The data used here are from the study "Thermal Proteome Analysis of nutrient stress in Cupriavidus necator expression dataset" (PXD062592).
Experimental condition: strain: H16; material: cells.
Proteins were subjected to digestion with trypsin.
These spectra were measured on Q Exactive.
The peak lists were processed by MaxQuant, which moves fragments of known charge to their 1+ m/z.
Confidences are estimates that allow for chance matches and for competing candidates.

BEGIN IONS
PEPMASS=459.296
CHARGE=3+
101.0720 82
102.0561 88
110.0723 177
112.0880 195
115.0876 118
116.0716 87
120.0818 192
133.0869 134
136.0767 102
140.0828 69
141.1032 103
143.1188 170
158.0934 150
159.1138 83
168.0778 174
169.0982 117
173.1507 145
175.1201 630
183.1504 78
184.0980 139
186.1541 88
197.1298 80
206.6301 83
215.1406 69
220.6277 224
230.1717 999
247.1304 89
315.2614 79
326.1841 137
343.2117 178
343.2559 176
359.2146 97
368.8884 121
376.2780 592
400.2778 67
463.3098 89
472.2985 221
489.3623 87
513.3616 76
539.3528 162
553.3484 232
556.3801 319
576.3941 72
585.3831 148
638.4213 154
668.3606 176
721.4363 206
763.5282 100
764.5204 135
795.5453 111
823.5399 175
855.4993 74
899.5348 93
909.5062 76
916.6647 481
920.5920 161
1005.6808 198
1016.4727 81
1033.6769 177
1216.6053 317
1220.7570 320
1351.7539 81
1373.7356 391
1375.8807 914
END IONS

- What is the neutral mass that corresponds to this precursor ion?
  The m/z less the proton mass (1.00728), all multiplied by 3, is 1374.866 Da.

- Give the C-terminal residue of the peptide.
  Arginine (R)

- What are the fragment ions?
  112.0880 immonium R-NH3; 158.0934 y1-NH3; 175.1201 y1; 230.1717 intact tag; 326.1841 y3-NH3; 343.2117 y3; 400.2778 b2; 539.3528 b3-NH3; 553.3484 y5; 556.3801 b3; 638.4213 b4-NH3; 721.4363 y7; 795.5453 a6; 823.5399 b6; 920.5920 b7; 1005.6808 a8; 1033.6769 b8; 1375.8807 prec

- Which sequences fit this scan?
  [+229.1629]-GIRVPAPIPAR
ID confidence: 99%

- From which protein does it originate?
  Homoserine kinase (thrB, Q0K848), residues 79 to 89.

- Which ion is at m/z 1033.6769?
  The ion at m/z 1033.6769 is b8, corresponding to the first 8 residues (GIRVPAPI), charge 1+.

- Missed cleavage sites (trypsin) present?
  No cut occurred after R3, so the count is 1.

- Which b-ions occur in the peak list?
  b2, b3, b6, b7 and b8.